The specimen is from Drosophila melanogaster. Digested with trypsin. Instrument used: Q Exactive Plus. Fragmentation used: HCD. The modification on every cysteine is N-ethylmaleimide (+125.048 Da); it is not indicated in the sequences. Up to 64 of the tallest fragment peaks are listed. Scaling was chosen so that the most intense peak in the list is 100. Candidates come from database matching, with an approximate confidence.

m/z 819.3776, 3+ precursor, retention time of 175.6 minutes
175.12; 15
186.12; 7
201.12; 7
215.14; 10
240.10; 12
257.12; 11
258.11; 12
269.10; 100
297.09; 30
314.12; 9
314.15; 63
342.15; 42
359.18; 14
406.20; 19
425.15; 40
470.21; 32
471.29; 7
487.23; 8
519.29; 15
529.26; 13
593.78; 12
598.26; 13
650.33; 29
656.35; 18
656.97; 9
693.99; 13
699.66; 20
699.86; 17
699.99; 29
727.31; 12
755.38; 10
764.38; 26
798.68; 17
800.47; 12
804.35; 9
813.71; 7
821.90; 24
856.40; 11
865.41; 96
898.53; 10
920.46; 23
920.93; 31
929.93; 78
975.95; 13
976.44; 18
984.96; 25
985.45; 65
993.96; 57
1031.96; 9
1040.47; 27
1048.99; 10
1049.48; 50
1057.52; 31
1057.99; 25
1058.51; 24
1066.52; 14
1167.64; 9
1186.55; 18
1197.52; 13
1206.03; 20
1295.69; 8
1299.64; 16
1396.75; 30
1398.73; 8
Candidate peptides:
#1 CLQQESDEVLEHTYHLGSSR, probability 0.99
Elemental formula: C103H158N30O38S; Error: +1.5 ppm; Explained intensity: 63%; Bond coverage: 15 of 19; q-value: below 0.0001; Protein: non-specific serine/threonine protein kinase (Gcn2, A0A0B4KHX7); Residues: 933-952; Taxon: Drosophila melanogaster; Precursor neutral mass: 2455.111 Da; Residues the ladder does not order: C1-L2, T13-Y14, G17-S19
Annotated peaks:
* 175.12 = y1
* 406.20 = y4
* 519.29 = y5
* 656.35 = y6
* 920.46 = y8
* 1057.52 = y9
* 529.26 = y9^2
* 1186.55 = y10
* 593.78 = y10^2
* 1299.64 = y11
* 650.33 = y11^2
* 699.86 = y12^2
* 764.38 = y13^2
* 821.90 = y14^2
* 865.41 = y15^2
* 929.93 = y16^2
* 993.96 = y17^2
* 1057.99 = y18^2
* 342.15 = b2
* 470.21 = b3
* 598.26 = b4
* 727.31 = b5
* 755.38 = y13-H2O^2
* 856.40 = y15-H2O^2
* 920.93 = y16-H2O^2
* 984.96 = y17-H2O^2
* 985.45 = y17-NH3^2
* 1048.99 = y18-H2O^2
* 1049.48 = y18-NH3^2
* 314.15 = a2
* 813.71 = parent-NH3^3
* 240.10 = int(QE-H2O)
* 257.12 = int(QQ)
* 258.11 = int(QE)